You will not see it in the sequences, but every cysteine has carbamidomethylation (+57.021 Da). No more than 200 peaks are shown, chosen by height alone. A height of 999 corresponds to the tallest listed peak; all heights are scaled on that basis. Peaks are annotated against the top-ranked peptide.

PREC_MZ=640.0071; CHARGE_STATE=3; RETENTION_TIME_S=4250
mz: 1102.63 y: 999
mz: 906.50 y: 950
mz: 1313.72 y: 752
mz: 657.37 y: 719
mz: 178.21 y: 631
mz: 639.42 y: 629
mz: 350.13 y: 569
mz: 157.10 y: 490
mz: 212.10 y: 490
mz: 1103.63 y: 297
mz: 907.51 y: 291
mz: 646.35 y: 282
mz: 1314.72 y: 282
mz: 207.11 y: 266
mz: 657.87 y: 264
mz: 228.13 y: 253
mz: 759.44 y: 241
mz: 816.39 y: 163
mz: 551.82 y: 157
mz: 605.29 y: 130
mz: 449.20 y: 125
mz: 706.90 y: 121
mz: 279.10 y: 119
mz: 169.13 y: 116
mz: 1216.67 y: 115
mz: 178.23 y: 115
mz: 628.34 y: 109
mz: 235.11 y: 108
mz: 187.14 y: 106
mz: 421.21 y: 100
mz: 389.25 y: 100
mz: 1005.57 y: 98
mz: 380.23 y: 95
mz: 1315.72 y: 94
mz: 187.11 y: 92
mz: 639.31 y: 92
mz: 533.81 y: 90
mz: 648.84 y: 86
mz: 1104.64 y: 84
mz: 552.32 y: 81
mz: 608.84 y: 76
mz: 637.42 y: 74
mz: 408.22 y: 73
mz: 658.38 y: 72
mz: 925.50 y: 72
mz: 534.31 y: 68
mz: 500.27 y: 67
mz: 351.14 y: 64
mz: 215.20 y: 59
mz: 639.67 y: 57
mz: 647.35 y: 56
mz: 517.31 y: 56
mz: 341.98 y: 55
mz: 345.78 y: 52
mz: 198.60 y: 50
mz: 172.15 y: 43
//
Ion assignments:
1102.63	y8
906.50	y6
1313.72	y10
657.37	y10(2+)
350.13	AYD internal
157.10	b2
212.10	PN internal
1103.63	y8+i
907.51	y6+i
646.35	y4
1314.72	y10+i
207.11	AY-CO internal
657.87	y10(2+)+i
228.13	b3
759.44	y5
816.39	b8
551.82	y8(2+)
605.29	b6
449.20	VAYD internal
706.90	y11(2+)
279.10	YD internal
1216.67	y9
628.34	y4-H2O
235.11	AY internal
389.25	y2
1005.57	y7
1315.72	y10+2i
552.32	y8(2+)+i
608.84	y9(2+)
408.22	VPNP internal
351.14	AYD internal+i
647.35	y4+i
517.31	y3
Peptide matches:
#1 GVAYDVPNPVFLEQK(+114.04)K - high, 98%
Mods: a diglycine remnant of ubiquitin on K15; Molecular formula: C88H136N22O26; Theoretical neutral mass: 1916.9996 Da; Precursor error: -0.1 ppm; Bonds covered: 12 of 15; Neutral mass: 1916.999 Da

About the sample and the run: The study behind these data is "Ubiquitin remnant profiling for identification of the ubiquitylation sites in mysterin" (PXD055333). The material is from Homo sapiens. Experimental condition: strain: HEK293T; material: cells; genotype: mysterin RZ finger mutant (H4509A) overexpression; extract: K-ε-GG ubiquitin remnant peptide enrichment. Digestion protease: trypsin. Instrument: Orbitrap Fusion Lumos (fragmentation by HCD).